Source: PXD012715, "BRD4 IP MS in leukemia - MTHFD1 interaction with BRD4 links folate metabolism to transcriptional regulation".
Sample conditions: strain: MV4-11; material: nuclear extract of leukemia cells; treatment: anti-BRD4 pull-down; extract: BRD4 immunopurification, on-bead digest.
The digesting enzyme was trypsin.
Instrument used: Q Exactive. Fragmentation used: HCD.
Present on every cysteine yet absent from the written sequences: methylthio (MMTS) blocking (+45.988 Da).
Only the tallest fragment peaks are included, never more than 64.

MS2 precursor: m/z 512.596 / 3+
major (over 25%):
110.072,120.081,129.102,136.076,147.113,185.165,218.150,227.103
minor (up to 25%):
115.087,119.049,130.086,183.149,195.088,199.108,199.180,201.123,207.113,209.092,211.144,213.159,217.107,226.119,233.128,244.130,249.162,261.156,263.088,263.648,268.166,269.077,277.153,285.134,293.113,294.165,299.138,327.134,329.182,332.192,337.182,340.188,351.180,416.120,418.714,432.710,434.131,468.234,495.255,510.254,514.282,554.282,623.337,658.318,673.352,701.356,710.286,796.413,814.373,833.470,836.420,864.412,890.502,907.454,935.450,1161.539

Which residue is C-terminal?
K = lysine.

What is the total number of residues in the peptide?
Its length is 13 residues.

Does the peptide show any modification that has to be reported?
The answer is no.

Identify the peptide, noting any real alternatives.
VLCFHGPLLYEAK
Confidence in the match: secure, 99%
Close rivals: none close

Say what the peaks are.
  110.072 immonium H
  120.081 immonium F
  129.102 y1-H2O
  130.086 y1-NH3
  136.076 immonium Y
  147.113 y1
  183.149 internal PL-CO
  185.165 a2
  195.088 internal HG
  201.123 y2-NH3
  211.144 internal PL
  213.159 b2
  218.150 y2
  249.162 internal LY-CO
  263.088 internal LC
  268.166 internal GPL
  277.153 internal LY
  285.134 internal FH
  293.113 internal YE
  329.182 y3-H2O
  434.131 internal CFH
  510.254 y4
  514.282 y9 2+
  623.337 y5
  833.470 y7
  890.502 y8

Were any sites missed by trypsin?
Zero.

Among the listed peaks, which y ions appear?
y1, y2, y4, y5, y7, y8 and y9.

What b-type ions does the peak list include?
b2.